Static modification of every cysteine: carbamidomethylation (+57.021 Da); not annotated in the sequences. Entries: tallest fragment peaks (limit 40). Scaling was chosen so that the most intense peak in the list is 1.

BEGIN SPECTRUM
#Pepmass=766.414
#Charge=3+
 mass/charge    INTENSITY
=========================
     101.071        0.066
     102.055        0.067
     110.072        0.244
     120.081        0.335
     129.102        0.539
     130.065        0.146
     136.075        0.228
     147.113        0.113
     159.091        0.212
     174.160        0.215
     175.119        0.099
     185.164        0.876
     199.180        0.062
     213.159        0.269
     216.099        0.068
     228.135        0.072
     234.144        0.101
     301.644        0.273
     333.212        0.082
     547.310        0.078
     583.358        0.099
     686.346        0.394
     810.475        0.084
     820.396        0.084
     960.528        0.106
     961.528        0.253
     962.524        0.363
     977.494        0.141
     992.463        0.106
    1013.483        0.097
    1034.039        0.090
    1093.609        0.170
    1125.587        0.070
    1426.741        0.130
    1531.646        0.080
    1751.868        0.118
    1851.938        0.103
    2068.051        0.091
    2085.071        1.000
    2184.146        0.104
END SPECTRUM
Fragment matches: y19 (2085.071), a2 (185.164), y1-H2O (129.102), immonium F (120.081), b2 (213.159), immonium H (110.072), immonium W (159.091), y9 (1093.609), y17-NH3++ (977.494), y12 (1426.741), y1 (147.113), y20 (2184.146), b17 (1851.938), y2 (234.144), y5 (583.358), y19-NH3 (2068.051), y19-H2O++ (1034.039), y7 (810.475), y3 (333.212), y9++ (547.310), int. QV (228.135), int. GGT (216.099), immonium E (102.055), immonium Q (101.071)
Peptide: IVGGTDSLKGEFPWQVHLVSK
Match confidence: secure
Close rivals: none close
Mods: none; Chemical formula: C106H165N27O30; Monoisotopic mass: 2296.2216 Da; Matched intensity: 66%; Bond coverage: 10 of 20; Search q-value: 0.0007; Neutral mass: 2296.220 Da; Order taken from the database: G3-K9, G10-F12, P13-W14, Q15-V16

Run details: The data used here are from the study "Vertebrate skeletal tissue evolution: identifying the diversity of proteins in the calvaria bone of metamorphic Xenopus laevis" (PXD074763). Taxonomy: Xenopus laevis. Conditions of this sample: material: calvaria bone (frontoparietal); time: stage NF60 (metamorphic tadpole). The digest was prepared with trypsin. Which instrument? Q Exactive HF-X. Fragments with a clear isotope pattern were recalculated as singly charged ions.